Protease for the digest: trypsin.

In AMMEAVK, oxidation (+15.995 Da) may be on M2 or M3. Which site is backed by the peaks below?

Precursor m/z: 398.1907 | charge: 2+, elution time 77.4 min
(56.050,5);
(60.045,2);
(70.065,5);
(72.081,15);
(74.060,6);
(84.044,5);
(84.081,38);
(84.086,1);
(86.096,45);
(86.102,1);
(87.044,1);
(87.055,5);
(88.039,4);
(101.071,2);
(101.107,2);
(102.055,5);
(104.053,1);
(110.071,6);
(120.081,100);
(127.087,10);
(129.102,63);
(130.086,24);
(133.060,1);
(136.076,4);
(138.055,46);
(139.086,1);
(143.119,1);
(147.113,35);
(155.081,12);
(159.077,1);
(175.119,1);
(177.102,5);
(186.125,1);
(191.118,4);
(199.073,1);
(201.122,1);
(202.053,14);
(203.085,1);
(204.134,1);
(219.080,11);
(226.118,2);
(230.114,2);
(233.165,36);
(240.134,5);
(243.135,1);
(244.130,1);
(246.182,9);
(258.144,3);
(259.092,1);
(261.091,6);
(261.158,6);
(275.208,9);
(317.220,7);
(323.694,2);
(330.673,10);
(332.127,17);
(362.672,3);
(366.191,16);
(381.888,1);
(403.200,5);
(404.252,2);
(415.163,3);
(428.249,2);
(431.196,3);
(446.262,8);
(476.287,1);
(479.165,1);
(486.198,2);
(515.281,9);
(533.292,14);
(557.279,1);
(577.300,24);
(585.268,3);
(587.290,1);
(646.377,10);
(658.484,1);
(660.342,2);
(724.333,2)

M2 is the modified position, so the peptide reads AM(+15.99)MEAVK. b2 at 219.080 and y5 at 577.300 will fit M2 but will not fit M3.

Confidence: 0.99
Annotated peaks:
* 72.081 = Imm-V
* 84.044 = Imm-E-H2O
* 84.081 = Imm-K-NH3
* 101.107 = Imm-K
* 102.055 = Imm-E
* 104.053 = Imm-M
* 129.102 = y1-H2O
* 130.086 = y1-NH3
* 147.113 = y1
* 155.081 = b2-CH4SO
* 219.080 = b2
* 246.182 = y2
* 317.220 = y3
* 330.673 = y6-CH4SO++
* 362.672 = y6++
* 366.191 = parent-CH4SO++
* 415.163 = b4-CH4SO
* 428.249 = y4-H2O
* 446.262 = y4
* 479.165 = b4
* 577.300 = y5
* 585.268 = b6-CH4SO
* 660.342 = y6-CH4SO
* 724.333 = y6